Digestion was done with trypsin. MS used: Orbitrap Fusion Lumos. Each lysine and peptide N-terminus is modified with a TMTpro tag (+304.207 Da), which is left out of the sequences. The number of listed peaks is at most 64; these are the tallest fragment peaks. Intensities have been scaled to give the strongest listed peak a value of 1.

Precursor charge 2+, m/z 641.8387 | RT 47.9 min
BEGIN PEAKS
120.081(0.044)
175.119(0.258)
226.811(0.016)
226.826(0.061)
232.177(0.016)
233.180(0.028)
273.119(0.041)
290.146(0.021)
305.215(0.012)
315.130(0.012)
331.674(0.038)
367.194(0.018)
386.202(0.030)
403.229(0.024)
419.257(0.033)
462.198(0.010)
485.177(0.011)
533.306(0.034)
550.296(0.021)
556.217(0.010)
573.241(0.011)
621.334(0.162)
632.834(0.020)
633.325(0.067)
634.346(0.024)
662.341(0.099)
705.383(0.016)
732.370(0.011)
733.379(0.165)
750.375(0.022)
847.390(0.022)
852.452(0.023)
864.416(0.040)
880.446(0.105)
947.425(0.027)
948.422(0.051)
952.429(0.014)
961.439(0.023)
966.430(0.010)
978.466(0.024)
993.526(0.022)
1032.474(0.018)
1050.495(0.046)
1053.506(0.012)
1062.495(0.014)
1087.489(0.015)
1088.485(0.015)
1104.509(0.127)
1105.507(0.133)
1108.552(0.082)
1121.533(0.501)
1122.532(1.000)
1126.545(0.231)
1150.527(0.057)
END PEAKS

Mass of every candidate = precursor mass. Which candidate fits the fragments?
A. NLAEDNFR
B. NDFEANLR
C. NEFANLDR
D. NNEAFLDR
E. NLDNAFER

Answer: D
b and y ions matched in the spectrum: 4 for A, 4 for B, 8 for C, 13 for D and 4 for E.

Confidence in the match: almost certain, 99%
Fragment matches:
y1: 175.119
b4: 733.379
y5: 621.334
b5: 880.446
b3: 662.341
b7: 1108.552
prec-NH3²⁺: 633.325
immonium F: 120.081
y2-NH3: 273.119
y7: 864.416
b1: 419.257
y3-NH3: 386.202
a3: 634.346
y3: 403.229
a5: 852.452
y7-NH3: 847.390
y6: 750.375
b6: 993.526
y2: 290.146
y4: 550.296
prec-H2O²⁺: 632.834
a4: 705.383
int. NEA: 315.130
whole tag: 305.215
y6-H2O: 732.370
int. NEAF: 462.198